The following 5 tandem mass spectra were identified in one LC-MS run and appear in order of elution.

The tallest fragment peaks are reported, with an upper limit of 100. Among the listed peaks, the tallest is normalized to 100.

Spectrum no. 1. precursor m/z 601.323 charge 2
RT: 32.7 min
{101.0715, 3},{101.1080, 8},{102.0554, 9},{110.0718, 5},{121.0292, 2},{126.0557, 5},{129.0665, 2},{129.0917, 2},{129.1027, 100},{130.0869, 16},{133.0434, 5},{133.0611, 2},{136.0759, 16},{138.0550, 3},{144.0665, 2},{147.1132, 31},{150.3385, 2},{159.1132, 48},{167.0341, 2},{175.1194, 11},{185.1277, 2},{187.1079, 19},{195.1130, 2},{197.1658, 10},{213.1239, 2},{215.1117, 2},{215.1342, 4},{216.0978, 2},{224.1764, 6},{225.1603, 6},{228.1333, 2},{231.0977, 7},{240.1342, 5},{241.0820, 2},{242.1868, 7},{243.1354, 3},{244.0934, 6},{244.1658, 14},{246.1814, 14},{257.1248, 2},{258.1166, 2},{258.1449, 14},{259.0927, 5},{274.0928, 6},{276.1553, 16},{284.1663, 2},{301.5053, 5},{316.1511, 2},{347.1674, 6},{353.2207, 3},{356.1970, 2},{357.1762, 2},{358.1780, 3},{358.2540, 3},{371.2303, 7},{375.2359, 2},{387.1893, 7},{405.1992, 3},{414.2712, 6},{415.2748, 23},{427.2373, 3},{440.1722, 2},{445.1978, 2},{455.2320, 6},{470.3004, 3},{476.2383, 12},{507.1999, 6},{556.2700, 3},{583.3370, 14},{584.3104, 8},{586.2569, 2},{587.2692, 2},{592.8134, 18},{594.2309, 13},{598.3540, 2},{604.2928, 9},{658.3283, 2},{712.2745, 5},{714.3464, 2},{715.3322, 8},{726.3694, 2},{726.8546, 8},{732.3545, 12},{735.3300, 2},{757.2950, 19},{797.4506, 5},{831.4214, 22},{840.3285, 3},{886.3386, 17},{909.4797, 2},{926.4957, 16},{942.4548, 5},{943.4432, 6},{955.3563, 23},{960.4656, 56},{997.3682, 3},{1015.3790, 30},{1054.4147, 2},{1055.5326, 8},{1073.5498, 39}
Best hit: KLEVQQAEEK
Reliability: near certain, 99%
Modifications: none | Explained intensity: 51% | Bonds covered: 9 of 9
Identified fragments: {"101.0715": "imm(Q)", "101.1080": "a1", "102.0554": "imm(E)", "129.1027": "y1-H2O", "130.0869": "y1-NH3", "147.1132": "y1", "224.1764": "b2-H2O", "225.1603": "b2-NH3", "242.1868": "b2", "258.1449": "y2-H2O", "276.1553": "y2", "353.2207": "b3-H2O", "357.1762": "internal EVQ", "371.2303": "b3", "387.1893": "y3-H2O", "405.1992": "y3", "470.3004": "b4", "476.2383": "y4", "587.2692": "y5-NH3", "592.8134": "prec-NH3 2+", "598.3540": "b5", "604.2928": "y5", "714.3464": "y6-H2O", "715.3322": "y6-NH3", "732.3545": "y6", "797.4506": "b7", "831.4214": "y7", "926.4957": "b8", "942.4548": "y8-H2O", "943.4432": "y8-NH3", "960.4656": "y8", "1055.5326": "b9", "1073.5498": "y9"}

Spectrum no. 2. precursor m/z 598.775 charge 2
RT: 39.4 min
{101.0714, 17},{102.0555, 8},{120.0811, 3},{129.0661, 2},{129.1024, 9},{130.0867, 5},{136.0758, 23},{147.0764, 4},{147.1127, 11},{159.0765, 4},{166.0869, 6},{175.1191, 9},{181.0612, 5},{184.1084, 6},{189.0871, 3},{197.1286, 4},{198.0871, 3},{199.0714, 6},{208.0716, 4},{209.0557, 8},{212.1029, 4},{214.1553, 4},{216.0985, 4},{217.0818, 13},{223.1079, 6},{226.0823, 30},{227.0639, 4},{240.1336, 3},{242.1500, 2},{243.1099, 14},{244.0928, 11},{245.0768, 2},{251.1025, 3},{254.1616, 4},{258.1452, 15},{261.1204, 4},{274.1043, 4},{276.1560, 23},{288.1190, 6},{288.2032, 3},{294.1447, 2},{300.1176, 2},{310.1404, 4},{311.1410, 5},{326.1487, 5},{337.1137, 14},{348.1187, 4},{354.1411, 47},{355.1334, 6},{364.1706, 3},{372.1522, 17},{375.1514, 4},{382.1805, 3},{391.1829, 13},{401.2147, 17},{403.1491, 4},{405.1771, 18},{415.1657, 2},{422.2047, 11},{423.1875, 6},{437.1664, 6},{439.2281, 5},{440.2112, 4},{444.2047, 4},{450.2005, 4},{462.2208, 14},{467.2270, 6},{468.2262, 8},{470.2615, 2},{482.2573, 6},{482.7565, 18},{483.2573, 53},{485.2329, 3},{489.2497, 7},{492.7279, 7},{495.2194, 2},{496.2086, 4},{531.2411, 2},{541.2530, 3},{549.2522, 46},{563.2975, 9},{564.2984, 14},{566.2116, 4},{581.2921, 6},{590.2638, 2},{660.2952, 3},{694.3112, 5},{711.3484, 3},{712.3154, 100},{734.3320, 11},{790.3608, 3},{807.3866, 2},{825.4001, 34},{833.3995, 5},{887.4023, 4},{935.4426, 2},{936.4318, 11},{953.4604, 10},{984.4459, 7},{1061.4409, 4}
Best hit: ENQIYSADEK
Reliability: very likely, 90%
Runners-up: ENQLYSADEK (long shot, 5%)
Modifications: none | Explained intensity: 59% | Bonds covered: 8 of 9
Identified fragments, taking the likeliest candidate: {"101.0714": "imm(Q)", "102.0555": "a1", "129.1024": "y1-H2O", "130.0867": "y1-NH3", "136.0758": "imm(Y)", "147.1127": "y1", "159.0765": "internal SA", "214.1553": "internal QI-CO", "216.0985": "a2", "217.0818": "internal DE-CO", "223.1079": "internal YS-CO", "226.0823": "b2-H2O", "227.0639": "b2-NH3", "242.1500": "internal QI", "243.1099": "internal NQ", "244.0928": "b2", "245.0768": "internal DE", "251.1025": "internal YS", "258.1452": "y2-H2O", "274.1043": "internal SAD", "276.1560": "y2", "354.1411": "b3-H2O", "372.1522": "b3", "391.1829": "y3", "403.1491": "internal SADE", "437.1664": "internal YSAD", "444.2047": "y4-H2O", "462.2208": "y4", "467.2270": "b4-H2O", "468.2262": "y8-H2O 2+", "485.2329": "b4", "531.2411": "y5-H2O", "549.2522": "y5", "590.2638": "prec-NH3 2+", "694.3112": "y6-H2O", "712.3154": "y6", "807.3866": "y7-H2O", "825.4001": "y7", "935.4426": "y8-H2O", "936.4318": "y8-NH3", "953.4604": "y8"}

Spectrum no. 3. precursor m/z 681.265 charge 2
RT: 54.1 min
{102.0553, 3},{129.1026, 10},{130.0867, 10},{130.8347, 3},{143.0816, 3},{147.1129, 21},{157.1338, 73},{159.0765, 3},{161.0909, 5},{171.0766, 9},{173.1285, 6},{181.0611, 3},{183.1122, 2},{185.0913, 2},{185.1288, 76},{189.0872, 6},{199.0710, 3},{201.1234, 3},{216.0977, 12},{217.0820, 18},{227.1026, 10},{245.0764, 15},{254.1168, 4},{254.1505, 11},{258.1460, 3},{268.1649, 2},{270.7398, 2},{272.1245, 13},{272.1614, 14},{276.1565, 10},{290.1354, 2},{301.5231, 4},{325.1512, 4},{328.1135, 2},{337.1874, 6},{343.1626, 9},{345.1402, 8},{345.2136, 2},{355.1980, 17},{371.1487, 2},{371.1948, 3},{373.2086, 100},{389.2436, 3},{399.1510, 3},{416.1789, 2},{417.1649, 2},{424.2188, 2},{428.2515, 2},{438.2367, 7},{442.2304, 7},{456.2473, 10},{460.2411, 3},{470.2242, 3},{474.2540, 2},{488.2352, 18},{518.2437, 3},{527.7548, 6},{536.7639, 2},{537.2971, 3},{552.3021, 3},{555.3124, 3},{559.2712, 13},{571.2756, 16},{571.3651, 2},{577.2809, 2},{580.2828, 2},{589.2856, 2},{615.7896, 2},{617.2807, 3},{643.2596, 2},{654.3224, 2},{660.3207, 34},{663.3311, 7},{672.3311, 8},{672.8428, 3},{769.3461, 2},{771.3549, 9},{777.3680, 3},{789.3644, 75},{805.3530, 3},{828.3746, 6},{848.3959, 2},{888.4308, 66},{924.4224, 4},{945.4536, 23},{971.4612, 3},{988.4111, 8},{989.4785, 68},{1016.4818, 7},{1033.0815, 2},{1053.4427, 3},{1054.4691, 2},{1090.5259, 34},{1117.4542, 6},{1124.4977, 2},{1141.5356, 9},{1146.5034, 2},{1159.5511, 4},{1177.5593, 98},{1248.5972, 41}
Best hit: DEEC[Carbamidomethyl]M[Oxidation]EYLEK
Reliability: very likely, 90%
Modifications: carbamidomethylation on C4 and oxidation on M5 | Explained intensity: 11% | Bonds covered: 7 of 9
Identified fragments: {"102.0553": "imm(E)", "129.1026": "y1-H2O", "130.0867": "y1-NH3", "147.1129": "y1", "217.0820": "a2", "245.0764": "b2", "258.1460": "y2-H2O", "276.1565": "y2", "389.2436": "y3", "552.3021": "y4", "663.3311": "y5-H2O", "828.3746": "y6", "988.4111": "y7", "1117.4542": "y8"}

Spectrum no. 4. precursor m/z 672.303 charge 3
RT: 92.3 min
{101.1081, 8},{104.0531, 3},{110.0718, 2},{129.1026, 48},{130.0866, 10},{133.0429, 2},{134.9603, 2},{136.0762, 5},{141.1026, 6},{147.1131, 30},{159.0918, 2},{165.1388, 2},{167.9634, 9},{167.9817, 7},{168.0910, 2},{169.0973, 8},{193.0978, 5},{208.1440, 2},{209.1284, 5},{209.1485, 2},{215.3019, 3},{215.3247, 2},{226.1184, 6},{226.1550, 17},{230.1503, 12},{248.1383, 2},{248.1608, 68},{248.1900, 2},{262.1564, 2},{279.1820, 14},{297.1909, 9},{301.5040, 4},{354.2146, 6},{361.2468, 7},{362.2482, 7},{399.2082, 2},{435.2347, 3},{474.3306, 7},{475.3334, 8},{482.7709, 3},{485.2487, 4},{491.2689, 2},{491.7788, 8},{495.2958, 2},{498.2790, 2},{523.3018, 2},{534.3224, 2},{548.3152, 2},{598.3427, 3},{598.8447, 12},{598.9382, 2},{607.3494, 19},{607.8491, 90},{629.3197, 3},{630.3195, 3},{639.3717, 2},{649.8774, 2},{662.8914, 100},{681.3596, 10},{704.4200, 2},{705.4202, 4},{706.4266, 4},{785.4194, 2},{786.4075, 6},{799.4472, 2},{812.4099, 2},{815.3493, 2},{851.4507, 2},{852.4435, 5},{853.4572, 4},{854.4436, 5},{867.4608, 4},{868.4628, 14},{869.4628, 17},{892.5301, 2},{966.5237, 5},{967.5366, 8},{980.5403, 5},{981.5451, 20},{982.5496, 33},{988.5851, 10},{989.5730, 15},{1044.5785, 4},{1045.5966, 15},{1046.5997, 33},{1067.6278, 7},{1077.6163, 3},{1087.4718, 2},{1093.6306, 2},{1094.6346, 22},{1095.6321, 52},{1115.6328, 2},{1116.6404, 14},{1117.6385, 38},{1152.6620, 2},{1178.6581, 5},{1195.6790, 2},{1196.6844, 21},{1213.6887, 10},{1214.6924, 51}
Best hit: GYPHLC[Carbamidomethyl]SIC[Carbamidomethyl]DMPVHSNK
Reliability: very likely, 90%
Modifications: carbamidomethylation on C6 and carbamidomethylation on C9 | Explained intensity: 13% | Bonds covered: 7 of 16
Identified fragments: {"101.1081": "imm(K)", "104.0531": "imm(M)", "110.0718": "imm(H)", "129.1026": "y1-H2O", "130.0866": "y1-NH3", "133.0429": "imm(C(cam))", "136.0762": "imm(Y)", "147.1131": "y1", "193.0978": "a2", "485.2487": "y4", "598.9382": "y15 3+", "681.3596": "y6", "812.4099": "y7", "815.3493": "b7", "1087.4718": "y9"}
Apparently also in the isolation window: KPAGPSVTELITK, charge 2, m/z 670.89; its peaks: b2 226.1550, y2 248.1608, b3 297.1909, b4 354.2146, y3 361.2468, y4 474.3306, y6 704.4200, b9 867.4608, b10 980.5403, b11 1093.6306, y11 1115.6328

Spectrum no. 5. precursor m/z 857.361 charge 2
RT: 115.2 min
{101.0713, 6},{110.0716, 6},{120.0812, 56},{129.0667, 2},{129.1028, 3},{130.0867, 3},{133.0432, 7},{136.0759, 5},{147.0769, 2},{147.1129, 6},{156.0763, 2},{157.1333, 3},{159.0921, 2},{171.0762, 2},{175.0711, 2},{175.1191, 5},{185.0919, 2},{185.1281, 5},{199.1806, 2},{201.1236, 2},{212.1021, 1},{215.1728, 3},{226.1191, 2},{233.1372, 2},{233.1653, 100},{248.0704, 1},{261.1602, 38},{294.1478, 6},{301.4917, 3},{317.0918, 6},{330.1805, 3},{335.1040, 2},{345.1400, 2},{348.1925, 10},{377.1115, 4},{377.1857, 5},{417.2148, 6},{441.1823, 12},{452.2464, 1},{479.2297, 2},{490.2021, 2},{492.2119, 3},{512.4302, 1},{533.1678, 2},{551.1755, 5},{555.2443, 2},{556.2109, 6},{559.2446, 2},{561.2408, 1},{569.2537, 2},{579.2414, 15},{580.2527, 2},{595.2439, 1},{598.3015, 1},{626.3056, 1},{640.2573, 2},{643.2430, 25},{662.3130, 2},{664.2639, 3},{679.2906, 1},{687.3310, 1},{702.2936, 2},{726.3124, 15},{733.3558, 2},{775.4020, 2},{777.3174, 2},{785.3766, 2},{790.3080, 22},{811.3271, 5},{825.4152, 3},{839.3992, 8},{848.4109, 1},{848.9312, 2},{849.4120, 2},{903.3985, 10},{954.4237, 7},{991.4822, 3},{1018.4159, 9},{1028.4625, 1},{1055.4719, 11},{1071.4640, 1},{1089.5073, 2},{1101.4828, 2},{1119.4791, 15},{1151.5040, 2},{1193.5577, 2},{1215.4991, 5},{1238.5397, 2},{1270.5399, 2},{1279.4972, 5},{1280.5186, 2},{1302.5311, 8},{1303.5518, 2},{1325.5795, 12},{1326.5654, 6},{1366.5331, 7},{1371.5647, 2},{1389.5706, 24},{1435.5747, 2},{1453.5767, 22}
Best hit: FISSC[Carbamidomethyl]TDLFSDM[Oxidation]M[Oxidation]K
Reliability: near certain, 99%
Modifications: carbamidomethylation on C5, oxidation on M12 and oxidation on M13 | Explained intensity: 78% | Bonds covered: 12 of 13
Identified fragments: {"120.0812": "imm(F)", "129.1028": "y1-H2O", "130.0867": "y1-NH3", "133.0432": "imm(C(cam))", "147.0769": "internal SS-CO", "147.1129": "y1", "175.0711": "internal SS", "201.1236": "internal IS", "233.1653": "a2", "248.0704": "internal SC[Carbamidomethyl]", "261.1602": "b2", "294.1478": "y2", "317.0918": "internal SSC[Carbamidomethyl]-H2O", "330.1805": "b3-H2O", "335.1040": "internal SSC[Carbamidomethyl]", "348.1925": "b3", "377.1115": "internal C[Carbamidomethyl]TD", "377.1857": "y3-CH4SO", "417.2148": "b4-H2O", "441.1823": "y3", "492.2119": "y4-CH4SO", "556.2109": "y4", "579.2414": "y5-CH4SO", "595.2439": "b5", "640.2573": "y10 2+", "643.2430": "y5", "726.3124": "y6-CH4SO", "790.3080": "y6", "811.3271": "b7", "839.3992": "y7-CH4SO", "903.3985": "y7", "954.4237": "y8-CH4SO", "1018.4159": "y8", "1055.4719": "y9-CH4SO", "1071.4640": "b9", "1119.4791": "y9", "1215.4991": "y10-CH4SO", "1279.4972": "y10", "1302.5311": "y11-CH4SO", "1366.5331": "y11", "1389.5706": "y12-CH4SO", "1435.5747": "y12-H2O", "1453.5767": "y12"}

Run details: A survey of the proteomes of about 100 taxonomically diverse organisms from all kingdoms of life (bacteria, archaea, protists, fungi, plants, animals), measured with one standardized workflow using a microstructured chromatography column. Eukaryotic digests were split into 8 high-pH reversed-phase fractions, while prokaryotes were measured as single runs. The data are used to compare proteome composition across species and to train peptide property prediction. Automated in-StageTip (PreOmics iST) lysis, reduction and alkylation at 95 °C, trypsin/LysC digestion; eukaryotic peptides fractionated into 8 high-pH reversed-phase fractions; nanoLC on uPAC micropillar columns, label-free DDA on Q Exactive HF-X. Conditions of this sample: organism: Gallus gallus; fraction: high-pH fraction 7. Proteins were digested with trypsin. Ion dissociation was performed by HCD.